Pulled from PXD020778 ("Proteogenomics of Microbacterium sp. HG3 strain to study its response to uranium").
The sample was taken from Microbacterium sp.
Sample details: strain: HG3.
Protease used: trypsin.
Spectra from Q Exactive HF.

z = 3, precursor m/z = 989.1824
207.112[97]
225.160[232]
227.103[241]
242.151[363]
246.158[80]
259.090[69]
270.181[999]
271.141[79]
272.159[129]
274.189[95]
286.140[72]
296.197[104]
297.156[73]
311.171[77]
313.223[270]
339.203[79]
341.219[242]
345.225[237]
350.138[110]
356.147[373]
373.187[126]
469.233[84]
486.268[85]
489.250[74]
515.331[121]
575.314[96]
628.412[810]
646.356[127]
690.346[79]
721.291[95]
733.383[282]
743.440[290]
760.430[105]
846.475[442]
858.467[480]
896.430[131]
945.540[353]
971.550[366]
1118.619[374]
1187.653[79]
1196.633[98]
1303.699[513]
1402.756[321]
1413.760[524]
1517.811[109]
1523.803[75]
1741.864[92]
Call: VGLASFDVQGIHSHDVGQFLDDLGIAVR, probability 0.99
Formula: C132H205N37O41; Calculated monoisotopic mass: 2964.5094 Da; Share of listed intensity explained: 58%; Cleavages seen: 15 of 27; Neutral mass: 2964.525 Da; Order not fixed by the main ion series: V1-L3, S5-F6, V8-H14, G17-Q18, G24-I25, V27-R28
Explained peaks: internal GLA 242.151, b3 270.181, internal LAS 272.159, y2 274.189, internal DLG 286.140, a4 313.223, b4 341.219, y3 345.225, y5 515.331, b6 575.314, y6 628.412, b7 690.346, y7 743.440, y8 858.467, y9 971.550, y10 1118.619, y12 1303.699, y13 1402.756, y14 1517.811